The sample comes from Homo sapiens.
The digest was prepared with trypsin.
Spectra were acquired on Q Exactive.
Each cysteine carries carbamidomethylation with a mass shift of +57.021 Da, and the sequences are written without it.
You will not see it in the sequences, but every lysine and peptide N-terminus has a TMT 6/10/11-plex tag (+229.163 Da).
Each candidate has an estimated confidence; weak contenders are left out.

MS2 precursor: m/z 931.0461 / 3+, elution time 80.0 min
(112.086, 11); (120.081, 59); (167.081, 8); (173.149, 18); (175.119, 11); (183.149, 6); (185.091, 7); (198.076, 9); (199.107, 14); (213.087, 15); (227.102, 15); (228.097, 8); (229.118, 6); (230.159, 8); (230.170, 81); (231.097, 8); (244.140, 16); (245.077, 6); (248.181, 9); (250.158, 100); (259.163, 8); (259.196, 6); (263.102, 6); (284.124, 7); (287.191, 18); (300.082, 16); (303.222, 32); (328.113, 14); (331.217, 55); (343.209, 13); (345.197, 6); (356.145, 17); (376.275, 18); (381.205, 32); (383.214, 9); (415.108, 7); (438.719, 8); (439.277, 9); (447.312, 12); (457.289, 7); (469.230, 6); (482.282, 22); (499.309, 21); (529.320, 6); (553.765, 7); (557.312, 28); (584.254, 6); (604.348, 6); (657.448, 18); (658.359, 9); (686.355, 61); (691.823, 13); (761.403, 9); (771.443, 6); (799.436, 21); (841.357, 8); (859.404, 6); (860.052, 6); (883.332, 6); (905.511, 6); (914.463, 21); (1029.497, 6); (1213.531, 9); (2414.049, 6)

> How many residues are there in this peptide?
It has 20 residues.

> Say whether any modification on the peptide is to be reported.
Yes, the peptide has phosphorylation on S8 and phosphorylation on S19.

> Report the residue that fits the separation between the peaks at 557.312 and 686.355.
The gap comes to 129.043. The residue that fits is glutamate (E), residue mass 129.043.

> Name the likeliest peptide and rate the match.
1) TPEELDDS[Phospho]DFETEDFDVRS[Phospho]R (secure)

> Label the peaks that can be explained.
y1 (175.119) | b1 (331.217) | b3 (557.312) | b4 (686.355) | b5 (799.436) | b6 (914.463) | b7 (1029.497) | y2-H3PO4 (244.140) | y4-H3PO4 (499.309) | y4-H3PO4(2+) (250.158) | y6-H3PO4 (761.403) | y6-H3PO4(2+) (381.205) | y7-H3PO4(2+) (438.719) | y9-H3PO4(2+) (553.765) | y11-H3PO4(2+) (691.823) | b9-H3PO4 (1213.531) | a1 (303.222) | a3 (529.320) | a4 (658.359) | a5 (771.443) | internal PE-CO (199.107) | internal ET-H2O (213.087) | internal PE (227.102) | internal LD (229.118) | internal ET (231.097) | internal ED (245.077) | internal DF (263.102) | internal PEE (356.145) | internal PEEL (469.230) | internal PEELD (584.254) | R-NH3 immonium (112.086) | F immonium (120.081) | whole tag (230.170)

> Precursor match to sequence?
From the calculated m/z, 931.0456, an error of +0.5 ppm follows.